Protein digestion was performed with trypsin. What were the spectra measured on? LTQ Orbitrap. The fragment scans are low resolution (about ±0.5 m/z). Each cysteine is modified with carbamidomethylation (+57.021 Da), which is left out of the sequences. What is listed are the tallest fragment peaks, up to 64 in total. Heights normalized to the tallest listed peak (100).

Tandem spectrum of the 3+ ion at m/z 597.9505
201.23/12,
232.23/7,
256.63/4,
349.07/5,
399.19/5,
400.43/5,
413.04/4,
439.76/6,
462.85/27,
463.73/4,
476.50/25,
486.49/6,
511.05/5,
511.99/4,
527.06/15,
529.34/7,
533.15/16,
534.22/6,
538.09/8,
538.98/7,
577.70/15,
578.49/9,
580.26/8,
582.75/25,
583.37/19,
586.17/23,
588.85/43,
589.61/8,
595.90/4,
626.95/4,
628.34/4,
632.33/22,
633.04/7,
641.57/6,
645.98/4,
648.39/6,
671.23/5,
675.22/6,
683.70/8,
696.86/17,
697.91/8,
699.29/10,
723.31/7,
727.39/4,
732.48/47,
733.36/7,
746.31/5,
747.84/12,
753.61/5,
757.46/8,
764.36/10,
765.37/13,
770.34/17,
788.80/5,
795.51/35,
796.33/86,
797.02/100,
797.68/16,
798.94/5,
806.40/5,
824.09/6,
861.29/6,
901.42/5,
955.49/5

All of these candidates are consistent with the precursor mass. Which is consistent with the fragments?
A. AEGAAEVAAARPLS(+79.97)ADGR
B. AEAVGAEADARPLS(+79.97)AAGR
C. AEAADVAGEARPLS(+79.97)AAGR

A, that is, AEGAAEVAAARPLS(+79.97)ADGR.

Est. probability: 99%
Peak assignments: 201.23 = b2 | 232.23 = y2 | 462.85 = y9-H3PO4(2+) | 476.50 = y8(2+) | 529.34 = b6 | 582.75 = y11(2+) | 628.34 = b7 | 632.33 = y12(2+) | 683.70 = y14-H3PO4(2+) | 696.86 = y13(2+) | 699.29 = b8 | 732.48 = y14(2+) | 770.34 = b9 | 795.51 = y7 | 796.33 = y16(2+)